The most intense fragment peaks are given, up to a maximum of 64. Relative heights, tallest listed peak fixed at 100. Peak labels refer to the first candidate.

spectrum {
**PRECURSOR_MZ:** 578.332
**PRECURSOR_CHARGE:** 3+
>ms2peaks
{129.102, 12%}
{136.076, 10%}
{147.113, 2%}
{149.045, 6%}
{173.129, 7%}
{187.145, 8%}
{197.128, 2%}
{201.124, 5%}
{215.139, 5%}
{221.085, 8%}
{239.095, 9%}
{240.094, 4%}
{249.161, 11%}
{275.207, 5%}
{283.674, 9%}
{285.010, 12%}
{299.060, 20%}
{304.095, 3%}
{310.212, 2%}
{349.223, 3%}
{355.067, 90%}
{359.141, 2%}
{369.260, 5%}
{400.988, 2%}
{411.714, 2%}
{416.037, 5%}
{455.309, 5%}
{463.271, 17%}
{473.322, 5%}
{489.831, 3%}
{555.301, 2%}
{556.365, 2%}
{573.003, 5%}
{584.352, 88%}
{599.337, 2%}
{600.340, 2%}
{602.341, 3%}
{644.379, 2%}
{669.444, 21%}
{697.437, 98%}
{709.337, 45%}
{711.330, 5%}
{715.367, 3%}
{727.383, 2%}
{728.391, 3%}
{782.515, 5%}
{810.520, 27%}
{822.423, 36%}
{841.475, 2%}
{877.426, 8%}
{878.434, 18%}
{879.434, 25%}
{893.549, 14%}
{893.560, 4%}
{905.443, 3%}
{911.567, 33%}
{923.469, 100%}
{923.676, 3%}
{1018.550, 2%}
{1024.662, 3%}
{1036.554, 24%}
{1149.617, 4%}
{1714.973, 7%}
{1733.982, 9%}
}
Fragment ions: [(147.113, "y1"), (275.207, "y2"), (463.271, "y4"), (709.337, "y6"), (822.423, "y7"), (411.714, "y7^2"), (923.469, "y8"), (1036.554, "y9"), (369.260, "b3"), (584.352, "b5"), (697.437, "b6"), (349.223, "b6^2"), (810.520, "b7"), (911.567, "b8"), (129.102, "y1-H2O"), (1018.550, "y9-H2O"), (283.674, "b5-H2O^2"), (893.560, "b8-H2O"), (669.444, "a6"), (187.145, "LT-CO internal"), (197.128, "LT-H2O internal"), (215.139, "LT internal"), (304.095, "MDG internal")]
Putative IDs:
1. RIVSQLLTLMDGMKK, 99%
Explained intensity: 62%
Cleavages seen: 9 of 14
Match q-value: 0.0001
Observed mass: 1731.974 Da
Stretches of unproven order: R1-V3, S4-Q5, M10-D11, G12-M13

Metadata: Organisms in this study: Spodoptera frugiperda and Trichoplusia ni. Sample conditions: strain: High Five; material: cells; extract: tryptic peptides, high pH reversed-phase prefractionated; method: MaxQuant Andromeda peak list, HCD FTMS. Protein digestion was performed with trypsin. The peak lists were processed by MaxQuant, which moves fragments of known charge to their 1+ m/z.